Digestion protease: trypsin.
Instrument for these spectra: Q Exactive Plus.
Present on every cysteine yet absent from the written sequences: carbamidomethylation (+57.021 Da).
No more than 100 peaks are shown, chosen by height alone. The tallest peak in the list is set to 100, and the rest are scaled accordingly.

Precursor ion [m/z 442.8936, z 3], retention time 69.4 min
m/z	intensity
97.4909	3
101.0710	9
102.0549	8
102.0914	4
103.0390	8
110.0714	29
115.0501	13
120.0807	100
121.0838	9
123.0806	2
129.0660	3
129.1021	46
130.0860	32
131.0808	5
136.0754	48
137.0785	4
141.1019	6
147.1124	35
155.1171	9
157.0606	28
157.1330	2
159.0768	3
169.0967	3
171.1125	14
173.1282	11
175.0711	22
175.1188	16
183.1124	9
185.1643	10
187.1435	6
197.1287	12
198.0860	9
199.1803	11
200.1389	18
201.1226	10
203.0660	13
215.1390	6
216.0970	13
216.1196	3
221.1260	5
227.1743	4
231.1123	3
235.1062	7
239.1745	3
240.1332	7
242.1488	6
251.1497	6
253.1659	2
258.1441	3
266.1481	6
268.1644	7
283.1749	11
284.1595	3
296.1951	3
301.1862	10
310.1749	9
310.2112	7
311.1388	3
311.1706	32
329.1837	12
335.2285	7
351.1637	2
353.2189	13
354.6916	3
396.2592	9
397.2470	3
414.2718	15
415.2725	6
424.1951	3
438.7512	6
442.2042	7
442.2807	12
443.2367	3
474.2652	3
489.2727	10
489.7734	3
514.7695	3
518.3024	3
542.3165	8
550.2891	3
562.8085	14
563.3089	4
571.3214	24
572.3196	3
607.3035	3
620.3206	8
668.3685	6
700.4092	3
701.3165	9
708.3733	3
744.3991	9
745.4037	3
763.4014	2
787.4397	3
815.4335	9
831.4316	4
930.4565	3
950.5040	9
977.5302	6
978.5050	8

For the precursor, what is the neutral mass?
Applying (m/z − 1.00728) × 3 yields 1325.659 Da.

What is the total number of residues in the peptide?
Length: 11 residues.

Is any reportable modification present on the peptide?
No modifications to list.

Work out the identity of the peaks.
120.0807 is immonium F, 136.0754 is immonium Y, 129.1021 is y1-H2O, 147.1124 is y1, 130.0860 is y1-NH3, 175.0711 is a2, 562.8085 is y9 2+, 203.0660 is b2, 489.2727 is y8 2+, 121.0838 is immonium F 13C, 310.1749 is y2, 620.3206 is y10 2+, 102.0549 is immonium E, 977.5302 is y8, 438.7512 is y7 2+, 137.0785 is immonium Y 13C, 563.3089 is y9 2+ 13C, 489.7734 is y8 2+ 13C, 607.3035 is y5, 763.4014 is y6

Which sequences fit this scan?
SDFTLRPEAYK
Conf.: firm

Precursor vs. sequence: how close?
Using the theoretical m/z of 442.8945, one obtains an error of -2.0 ppm.

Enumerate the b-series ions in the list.
b2.